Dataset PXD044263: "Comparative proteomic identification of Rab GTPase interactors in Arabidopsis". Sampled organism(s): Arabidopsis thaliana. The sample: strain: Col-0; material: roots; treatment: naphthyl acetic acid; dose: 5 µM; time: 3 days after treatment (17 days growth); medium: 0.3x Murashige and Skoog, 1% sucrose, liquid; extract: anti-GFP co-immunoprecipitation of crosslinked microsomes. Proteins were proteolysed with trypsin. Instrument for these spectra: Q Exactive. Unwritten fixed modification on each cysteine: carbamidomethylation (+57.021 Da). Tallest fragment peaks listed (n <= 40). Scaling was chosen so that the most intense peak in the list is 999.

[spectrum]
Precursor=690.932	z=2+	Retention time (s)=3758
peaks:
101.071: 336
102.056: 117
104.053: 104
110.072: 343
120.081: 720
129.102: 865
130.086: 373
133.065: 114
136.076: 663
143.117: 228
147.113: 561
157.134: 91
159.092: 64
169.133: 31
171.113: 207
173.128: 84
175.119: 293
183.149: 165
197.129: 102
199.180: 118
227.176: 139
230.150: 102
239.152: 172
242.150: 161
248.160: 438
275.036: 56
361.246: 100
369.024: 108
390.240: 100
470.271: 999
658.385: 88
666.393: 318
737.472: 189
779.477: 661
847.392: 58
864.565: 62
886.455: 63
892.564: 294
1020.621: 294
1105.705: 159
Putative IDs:
- VRVDPVLLQLTK (near certain, 99%)
Modifications: none | Molecular formula: C63H113N17O17 | Theoretical neutral mass: 1379.8500 Da | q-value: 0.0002 | Order not fixed by the main ion series: V1-D4, P5-V6
Marked peaks: 101.071: Q immonium, 129.102: y1-H2O, 130.086: y1-NH3, 147.113: y1, 169.133: int(PV-CO), 197.129: int(PV), 199.180: int(LL-CO), 227.176: int(LL), 230.150: y2-H2O, 239.152: b2-NH3, 242.150: int(LQ), 248.160: y2, 361.246: y3, 390.240: b7^2+, 470.271: b4, 666.393: b6, 779.477: b7, 864.565: a8, 892.564: b8, 1020.621: b9